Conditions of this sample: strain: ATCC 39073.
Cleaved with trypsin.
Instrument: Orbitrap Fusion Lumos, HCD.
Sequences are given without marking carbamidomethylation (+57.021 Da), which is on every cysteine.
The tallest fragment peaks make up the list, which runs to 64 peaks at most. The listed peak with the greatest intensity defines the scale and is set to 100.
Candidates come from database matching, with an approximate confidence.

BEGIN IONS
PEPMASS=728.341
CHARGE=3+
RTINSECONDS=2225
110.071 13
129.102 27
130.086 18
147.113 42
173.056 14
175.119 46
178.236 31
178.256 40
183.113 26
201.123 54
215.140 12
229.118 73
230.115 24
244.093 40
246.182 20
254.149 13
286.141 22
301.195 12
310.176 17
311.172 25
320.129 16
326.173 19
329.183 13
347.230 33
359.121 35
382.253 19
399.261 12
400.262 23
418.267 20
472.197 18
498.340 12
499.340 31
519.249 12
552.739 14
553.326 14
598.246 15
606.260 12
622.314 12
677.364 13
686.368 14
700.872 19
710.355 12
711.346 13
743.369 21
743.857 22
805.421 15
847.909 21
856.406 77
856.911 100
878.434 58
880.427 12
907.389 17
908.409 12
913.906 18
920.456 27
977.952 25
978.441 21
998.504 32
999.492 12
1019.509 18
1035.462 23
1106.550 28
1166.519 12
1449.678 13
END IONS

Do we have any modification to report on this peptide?
No reportable modification.

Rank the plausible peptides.
LDGADPEGANHSVDQCVATVK (confidence 0.99)

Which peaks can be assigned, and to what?
856.911 is y16++ 13C, 856.406 is y16++, 229.118 is b2, 201.123 is a2, 147.113 is y1, 244.093 is int. DQ, 359.121 is int. DGAD, 347.230 is y3, 1106.550 is y10, 129.102 is y1-H2O, 920.456 is y8, 977.952 is y19++, 1035.462 is y20++, 400.262 is y4-H2O, 286.141 is b3, 743.369 is y14++, 418.267 is y4, 246.182 is y2, 472.197 is b5, 130.086 is y1-NH3, 1019.509 is y9, 805.421 is y7, 173.056 is int. DG, 110.071 is immonium H, 677.364 is y6, 622.314 is y11++, 606.260 is int. PEGANH

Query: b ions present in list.
b2, b3 and b5.

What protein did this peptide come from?
Corrinoid/iron-sulfur protein small subunit (acsD, Q07341), residues 102 to 122.